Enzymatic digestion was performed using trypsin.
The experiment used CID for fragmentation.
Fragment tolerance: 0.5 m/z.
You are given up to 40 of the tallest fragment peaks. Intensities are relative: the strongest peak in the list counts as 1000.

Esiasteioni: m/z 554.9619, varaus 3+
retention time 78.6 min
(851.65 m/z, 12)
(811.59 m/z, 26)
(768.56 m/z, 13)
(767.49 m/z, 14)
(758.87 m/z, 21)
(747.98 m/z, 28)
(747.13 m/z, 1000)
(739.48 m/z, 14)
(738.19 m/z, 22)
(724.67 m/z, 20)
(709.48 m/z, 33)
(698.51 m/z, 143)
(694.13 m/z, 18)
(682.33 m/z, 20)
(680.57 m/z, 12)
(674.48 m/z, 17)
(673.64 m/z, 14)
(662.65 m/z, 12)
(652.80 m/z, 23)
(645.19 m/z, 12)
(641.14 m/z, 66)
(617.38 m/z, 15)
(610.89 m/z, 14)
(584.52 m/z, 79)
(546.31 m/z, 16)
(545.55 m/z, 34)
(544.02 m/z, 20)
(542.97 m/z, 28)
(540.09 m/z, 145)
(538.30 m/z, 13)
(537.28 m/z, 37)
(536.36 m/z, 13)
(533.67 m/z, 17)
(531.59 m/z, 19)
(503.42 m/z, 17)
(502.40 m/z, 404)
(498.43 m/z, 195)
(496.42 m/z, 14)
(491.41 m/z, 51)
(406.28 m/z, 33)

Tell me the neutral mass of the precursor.
Neutral mass = 3 × (m/z − 1.00728) = 1661.864 Da.

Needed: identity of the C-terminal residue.
It is lysine (K).

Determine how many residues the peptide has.
Residue count: 15.

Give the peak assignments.
545.55 y5; 811.59 y7 +HE; 406.28 y7 2+; 491.41 y9 2+ +GI; 584.52 y11 2+ +GE; 641.14 y12 2+ +I; 698.51 y13 2+ +D; 747.13 y14 2+ +P; 498.43 y14 3+; 709.48 b13 2+

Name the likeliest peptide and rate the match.
[Carbamidomethyl]-LPDIGEGIHEGEIVK
Conf.: 85%

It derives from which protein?
Dihydrolipoyllysine-residue acetyltransferase component of pyruvate dehydrogenase complex (pdhC, Q59821), residues 7 to 21 (shared; other genes: 1).

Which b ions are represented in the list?
b13.

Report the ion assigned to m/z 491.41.
The signal at m/z 491.41 is annotated y9 2+: the last 9 residues (GIHEGEIVK), charge 2+.

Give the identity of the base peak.
m/z 747.13 is y14 2+: the last 14 residues (PDIGEGIHEGEIVK), charge 2+.